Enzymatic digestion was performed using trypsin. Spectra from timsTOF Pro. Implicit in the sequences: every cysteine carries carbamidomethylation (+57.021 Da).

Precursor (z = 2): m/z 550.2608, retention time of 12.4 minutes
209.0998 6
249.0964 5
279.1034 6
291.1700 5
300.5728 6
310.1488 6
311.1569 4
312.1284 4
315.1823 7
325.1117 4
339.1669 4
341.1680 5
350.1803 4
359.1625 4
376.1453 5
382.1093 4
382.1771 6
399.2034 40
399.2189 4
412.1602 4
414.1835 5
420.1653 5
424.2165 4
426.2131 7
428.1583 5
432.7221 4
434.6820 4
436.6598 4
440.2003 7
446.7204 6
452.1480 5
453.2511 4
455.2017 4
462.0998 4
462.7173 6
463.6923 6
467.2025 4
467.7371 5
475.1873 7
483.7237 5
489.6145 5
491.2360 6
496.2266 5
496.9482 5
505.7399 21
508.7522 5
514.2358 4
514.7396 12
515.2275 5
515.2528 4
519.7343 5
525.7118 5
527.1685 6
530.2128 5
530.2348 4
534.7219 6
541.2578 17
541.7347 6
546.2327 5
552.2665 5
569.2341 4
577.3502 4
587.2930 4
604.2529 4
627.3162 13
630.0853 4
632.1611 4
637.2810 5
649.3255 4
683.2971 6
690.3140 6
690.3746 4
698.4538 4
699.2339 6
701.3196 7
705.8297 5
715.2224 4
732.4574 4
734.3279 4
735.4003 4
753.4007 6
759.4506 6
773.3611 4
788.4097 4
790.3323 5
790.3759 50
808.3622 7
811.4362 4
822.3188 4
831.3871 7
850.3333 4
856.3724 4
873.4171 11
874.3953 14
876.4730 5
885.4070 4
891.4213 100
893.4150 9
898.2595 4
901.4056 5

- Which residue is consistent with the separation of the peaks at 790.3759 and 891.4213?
  Taking the difference yields 101.0454, in agreement with threonine (T), residue mass 101.0477.

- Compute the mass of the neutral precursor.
  1098.507 Da. Working: subtract the proton mass 1.00728 from the m/z, then multiply by 2.

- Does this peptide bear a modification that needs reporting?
  No.

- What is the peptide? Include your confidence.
  AHTYLDSHR (prob. 0.99)

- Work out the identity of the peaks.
  209.0998 -> b2, 310.1488 -> b3, 382.1771 -> y3-NH3, 399.2034 -> y3, 455.2017 -> b4-H2O, 496.2266 -> y4-H2O, 505.7399 -> y8-H2O²⁺, 514.2358 -> y4, 514.7396 -> y8²⁺, 515.2528 -> internal HTYL, 541.2578 -> precursor-H2O²⁺, 627.3162 -> y5, 683.2971 -> b6-H2O, 701.3196 -> b6, 773.3611 -> y6-NH3, 790.3759 -> y6, 873.4171 -> y7-H2O, 874.3953 -> y7-NH3, 891.4213 -> y7

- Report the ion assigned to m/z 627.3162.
  m/z 627.3162 is y5: the last 5 residues (LDSHR), charge 1+.

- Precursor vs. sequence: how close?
  The m/z should be 550.2676 in theory, so the error is -12.4 ppm.